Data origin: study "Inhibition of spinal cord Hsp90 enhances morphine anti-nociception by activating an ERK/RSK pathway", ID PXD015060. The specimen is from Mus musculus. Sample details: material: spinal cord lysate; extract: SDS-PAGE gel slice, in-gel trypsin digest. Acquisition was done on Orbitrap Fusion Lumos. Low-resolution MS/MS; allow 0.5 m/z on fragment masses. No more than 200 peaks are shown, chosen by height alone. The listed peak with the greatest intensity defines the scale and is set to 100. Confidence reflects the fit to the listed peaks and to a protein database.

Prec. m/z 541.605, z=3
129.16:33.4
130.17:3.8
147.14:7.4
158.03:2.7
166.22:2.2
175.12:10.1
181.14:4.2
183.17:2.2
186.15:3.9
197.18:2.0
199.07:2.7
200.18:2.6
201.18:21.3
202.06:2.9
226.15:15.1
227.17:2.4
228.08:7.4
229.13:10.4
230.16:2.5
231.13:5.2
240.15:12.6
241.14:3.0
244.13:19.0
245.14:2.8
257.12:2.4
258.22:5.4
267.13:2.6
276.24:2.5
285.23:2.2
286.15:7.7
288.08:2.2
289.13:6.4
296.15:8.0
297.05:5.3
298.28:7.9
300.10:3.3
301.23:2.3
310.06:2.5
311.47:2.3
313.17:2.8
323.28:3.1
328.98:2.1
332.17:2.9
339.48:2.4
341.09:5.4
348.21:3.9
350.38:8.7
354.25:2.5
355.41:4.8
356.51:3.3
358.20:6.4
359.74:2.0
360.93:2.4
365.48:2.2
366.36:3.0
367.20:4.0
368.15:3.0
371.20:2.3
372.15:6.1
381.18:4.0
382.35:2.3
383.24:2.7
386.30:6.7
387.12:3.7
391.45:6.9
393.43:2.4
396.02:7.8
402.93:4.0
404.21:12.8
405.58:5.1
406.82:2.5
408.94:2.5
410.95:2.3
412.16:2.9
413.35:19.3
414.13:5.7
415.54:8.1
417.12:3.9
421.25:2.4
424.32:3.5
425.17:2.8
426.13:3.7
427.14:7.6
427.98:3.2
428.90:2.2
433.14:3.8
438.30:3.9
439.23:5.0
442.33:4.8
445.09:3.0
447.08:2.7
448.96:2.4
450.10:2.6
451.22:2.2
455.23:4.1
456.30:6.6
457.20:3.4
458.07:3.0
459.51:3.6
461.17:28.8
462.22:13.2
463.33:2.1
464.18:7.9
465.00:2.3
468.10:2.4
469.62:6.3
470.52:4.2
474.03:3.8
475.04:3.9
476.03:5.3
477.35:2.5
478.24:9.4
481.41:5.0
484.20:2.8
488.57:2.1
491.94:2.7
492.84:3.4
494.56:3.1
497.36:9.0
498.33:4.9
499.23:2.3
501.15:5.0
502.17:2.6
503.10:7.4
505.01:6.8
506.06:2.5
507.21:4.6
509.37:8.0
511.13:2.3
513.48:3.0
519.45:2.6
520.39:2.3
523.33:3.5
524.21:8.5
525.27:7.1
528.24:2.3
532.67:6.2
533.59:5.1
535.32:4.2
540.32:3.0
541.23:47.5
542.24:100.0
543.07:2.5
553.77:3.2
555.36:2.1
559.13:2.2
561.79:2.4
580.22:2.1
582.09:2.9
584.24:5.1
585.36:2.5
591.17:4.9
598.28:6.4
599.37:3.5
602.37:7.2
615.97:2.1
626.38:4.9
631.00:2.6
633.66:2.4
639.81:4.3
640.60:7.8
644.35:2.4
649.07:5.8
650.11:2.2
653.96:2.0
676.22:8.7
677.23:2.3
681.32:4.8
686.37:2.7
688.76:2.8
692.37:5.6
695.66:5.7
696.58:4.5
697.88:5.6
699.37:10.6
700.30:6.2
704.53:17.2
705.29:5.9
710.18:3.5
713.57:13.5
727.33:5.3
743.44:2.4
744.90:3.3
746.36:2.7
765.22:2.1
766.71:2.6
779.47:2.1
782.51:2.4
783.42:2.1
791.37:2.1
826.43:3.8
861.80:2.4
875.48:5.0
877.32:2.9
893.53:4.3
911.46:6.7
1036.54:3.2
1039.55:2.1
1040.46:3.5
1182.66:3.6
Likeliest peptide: VEEKKET(+79.97)PTEKPK
Confidence: near certain
Mods: phosphorylation on T7
Share of listed intensity explained: 17%
Bonds covered: 9 of 12
Precursor neutral mass: 1621.793 Da
Residues whose order the peaks leave open: V1-E2, K4-E6
Assigned peaks:
147.14 y1
244.13 y2
501.15 y4
602.37 y5
699.37 y6
350.38 y6++
697.88 y11++
229.13 b2
358.20 b3
743.44 b6
561.79 b9++
626.38 b10++
129.16 y1-H2O
226.15 y2-H2O
782.51 y7-H3PO4
1039.55 y9-H3PO4
713.57 y12-H3PO4++
201.18 a2
700.30 y6 M+1